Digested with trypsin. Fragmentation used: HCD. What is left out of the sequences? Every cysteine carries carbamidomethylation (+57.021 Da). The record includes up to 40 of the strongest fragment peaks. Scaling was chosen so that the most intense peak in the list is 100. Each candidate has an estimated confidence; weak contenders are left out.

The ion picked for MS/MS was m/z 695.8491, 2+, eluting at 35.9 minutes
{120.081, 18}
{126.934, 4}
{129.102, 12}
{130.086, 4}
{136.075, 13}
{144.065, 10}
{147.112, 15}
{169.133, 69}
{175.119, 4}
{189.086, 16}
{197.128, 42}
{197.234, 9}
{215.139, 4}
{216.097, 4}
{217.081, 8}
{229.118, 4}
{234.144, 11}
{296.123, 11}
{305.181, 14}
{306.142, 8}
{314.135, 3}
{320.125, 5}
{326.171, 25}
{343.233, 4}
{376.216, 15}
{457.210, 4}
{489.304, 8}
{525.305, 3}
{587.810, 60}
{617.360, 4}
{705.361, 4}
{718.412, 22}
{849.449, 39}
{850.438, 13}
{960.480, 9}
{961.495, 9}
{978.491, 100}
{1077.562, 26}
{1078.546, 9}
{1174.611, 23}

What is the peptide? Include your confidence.
DTPVEMTQLAASK (confidence 0.99)

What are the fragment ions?
129.10 is y_1-H2O, 130.09 is y_1-NH3, 147.11 is y_1, 169.13 is int PV-CO, 189.09 is a_2, 197.13 is int PV, 217.08 is b_2, 229.12 is int VE, 234.14 is y_2, 296.12 is b_3-H2O, 305.18 is y_3, 314.14 is b_3, 326.17 is int PVE, 376.22 is y_4, 457.21 is int PVEM, 489.30 is y_5, 587.81 is y_11(2+), 617.36 is y_6, 718.41 is y_7, 849.45 is y_8, 960.48 is y_9-H2O, 978.49 is y_9, 1077.56 is y_10, 1174.61 is y_11